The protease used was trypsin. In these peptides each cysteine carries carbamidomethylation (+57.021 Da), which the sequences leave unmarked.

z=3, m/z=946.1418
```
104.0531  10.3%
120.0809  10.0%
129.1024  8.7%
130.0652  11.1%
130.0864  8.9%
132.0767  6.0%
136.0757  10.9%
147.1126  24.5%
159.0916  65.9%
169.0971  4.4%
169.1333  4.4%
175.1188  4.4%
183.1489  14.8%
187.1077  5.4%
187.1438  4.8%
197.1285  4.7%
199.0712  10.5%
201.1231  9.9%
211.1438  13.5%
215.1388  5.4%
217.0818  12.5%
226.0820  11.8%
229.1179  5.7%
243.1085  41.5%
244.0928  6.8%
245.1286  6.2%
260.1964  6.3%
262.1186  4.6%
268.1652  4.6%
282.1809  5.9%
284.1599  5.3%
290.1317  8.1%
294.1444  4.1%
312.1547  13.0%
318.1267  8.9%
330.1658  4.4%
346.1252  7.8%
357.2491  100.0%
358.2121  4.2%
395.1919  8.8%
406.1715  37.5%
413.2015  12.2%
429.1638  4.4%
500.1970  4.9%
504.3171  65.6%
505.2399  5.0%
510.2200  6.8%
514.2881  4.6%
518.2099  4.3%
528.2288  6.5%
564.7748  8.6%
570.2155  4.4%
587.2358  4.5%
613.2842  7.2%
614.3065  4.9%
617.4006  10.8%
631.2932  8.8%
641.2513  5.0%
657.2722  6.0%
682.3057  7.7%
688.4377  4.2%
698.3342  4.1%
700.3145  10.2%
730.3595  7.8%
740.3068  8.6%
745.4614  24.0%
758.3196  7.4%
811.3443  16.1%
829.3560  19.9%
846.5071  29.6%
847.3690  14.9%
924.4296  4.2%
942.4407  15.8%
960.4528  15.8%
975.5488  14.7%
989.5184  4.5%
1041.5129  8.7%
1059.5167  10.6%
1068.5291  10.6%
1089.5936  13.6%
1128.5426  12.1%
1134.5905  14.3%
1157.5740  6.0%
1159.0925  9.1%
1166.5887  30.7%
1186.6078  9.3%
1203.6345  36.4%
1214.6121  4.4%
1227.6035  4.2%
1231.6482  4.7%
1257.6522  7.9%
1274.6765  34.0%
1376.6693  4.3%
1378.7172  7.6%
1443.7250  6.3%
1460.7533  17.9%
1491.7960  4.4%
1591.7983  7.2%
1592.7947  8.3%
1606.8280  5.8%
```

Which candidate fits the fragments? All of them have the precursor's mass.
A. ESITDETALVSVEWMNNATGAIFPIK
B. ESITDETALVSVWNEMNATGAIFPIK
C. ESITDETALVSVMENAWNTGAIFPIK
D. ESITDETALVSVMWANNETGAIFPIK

Answer D: ESITDETALVSVMWANNETGAIFPIK.

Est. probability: 99%
Peak assignments:
357.2491,y3+
159.0916,W immonium
504.3171,y4+
1203.6345,y11+
1274.6765,y12+
846.5071,y8+
147.1126,y1+
745.4614,y7+
829.3560,b8-H2O+
1460.7533,y13+
942.4407,b9-H2O+
960.4528,b9+
847.3690,b8+
183.1489,int PI-CO
975.5488,y9+
1089.5936,y10+
211.1438,int PI
312.1547,b3-H2O+
217.0818,b2+
413.2015,b4-H2O+
1128.5426,b11-H2O+
226.0820,int NE-H2O
617.4006,y5+
1059.5167,b10+
199.0712,b2-H2O+
104.0531,M immonium
120.0809,F immonium
201.1231,int SI
1186.6078,y11-NH3+
130.0864,y1-NH3+
318.1267,int MW
129.1024,y1-H2O+
1041.5129,b10-H2O+
1592.7947,y14+ isotope
290.1317,int MW-CO
1257.6522,y12-NH3+
346.1252,int TDE
758.3196,b7-H2O+
1591.7983,y14+
244.0928,int NE
528.2288,b5-H2O+
1443.7250,y13-NH3+
260.1964,y2+
245.1286,int FP
657.2722,b6-H2O+
187.1077,int VS
215.1388,int IT
187.1438,int IT-CO
197.1285,int IT-H2O
330.1658,b3+
169.0971,int VS-H2O
1376.6693,b13+
1227.6035,b12-H2O+
688.4377,y6+
358.2121,int IFP